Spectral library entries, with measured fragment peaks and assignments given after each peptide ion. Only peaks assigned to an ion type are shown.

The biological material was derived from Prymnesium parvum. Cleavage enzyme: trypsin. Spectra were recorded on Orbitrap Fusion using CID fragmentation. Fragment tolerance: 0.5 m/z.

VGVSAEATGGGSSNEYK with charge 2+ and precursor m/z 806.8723
* 310.27 (18) [y_2]
* 515.25 (13) [a_6]
* 543.29 (19) [b_6]
* 596.26 (12) [b_7-H2O]
* 614.38 (20) [b_7]
* 697.39 (19) [b_8-H2O]
* 715.32 (14) [b_8]
* 727.39 (14) [y_6]
* 772.47 (10) [b_9]
* 798.00 (29) [p-H2O 2+]
* 841.40 (48) [y_8]
* 842.29 (13) [y_8 isotope]
* 898.45 (100) [y_9]
* 899.37 (23) [y_9 isotope]
* 999.51 (69) [y_10]
* 1000.56 (26) [y_10 isotope]
* 1070.54 (34) [y_11]
* 1071.42 (15) [y_11 isotope]
* 1199.49 (30) [y_12]
* 1200.58 (17) [y_12 isotope]
* 1303.78 (17) [b_15]
Match confidence: 99%

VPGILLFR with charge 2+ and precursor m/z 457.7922
* 169.20 (6) [a_2]
* 175.10 (3) [y_1]
* 197.12 (6) [b_2]
* 322.27 (5) [y_2]
* 339.23 (9) [a_4]
* 367.19 (13) [b_4]
* 408.24 (100) [y_7 2+]
* 435.30 (8) [y_3]
* 448.73 (18) [p-H2O 2+]
* 480.36 (3) [b_5]
* 548.43 (27) [y_4]
* 661.48 (3) [y_5]
* 718.48 (28) [y_6]
* 815.50 (9) [y_7]
Match confidence: 99%

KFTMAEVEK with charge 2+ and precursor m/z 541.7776
* 276.19 (17) [y_2 or b_2]
* 360.24 (6) [b_3-NH3]
* 375.18 (13) [y_3]
* 504.30 (7) [y_4]
* 532.77 (43) [p-H2O 2+]
* 575.27 (6) [y_5]
* 706.24 (15) [y_6]
* 708.52 (7) [b_6]
* 807.48 (71) [y_7 or b_7]
* 936.49 (24) [b_8]
* 954.51 (100) [y_8]
* 955.47 (54) [y_8 isotope]
Match confidence: 99%

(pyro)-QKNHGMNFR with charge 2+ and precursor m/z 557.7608
* 175.11 (9) [y_1]
* 240.15 (16) [b_2]
* 322.23 (9) [y_2]
* 381.20 (12) [y_6 2+]
* 436.27 (17) [y_3]
* 438.25 (13) [y_7 2+]
* 463.24 (27) [a_4]
* 491.24 (45) [b_4]
* 548.21 (47) [b_5]
* 548.77 (85) [p-H2O 2+]
* 567.29 (16) [y_4]
* 624.35 (100) [y_5]
* 679.29 (14) [b_6]
* 761.41 (43) [y_6]
* 875.35 (10) [y_7]
Match confidence: 99%

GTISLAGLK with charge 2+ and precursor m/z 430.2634
* 147.07 (24) [y_1]
* 159.06 (58) [b_2]
* 254.15 (100) [b_3-H2O]
* 272.18 (24) [b_3]
* 317.17 (60) [y_3]
* 359.28 (59) [b_4]
* 388.28 (43) [y_4]
* 501.40 (29) [y_5]
* 588.35 (98) [y_6]
Match confidence: 99%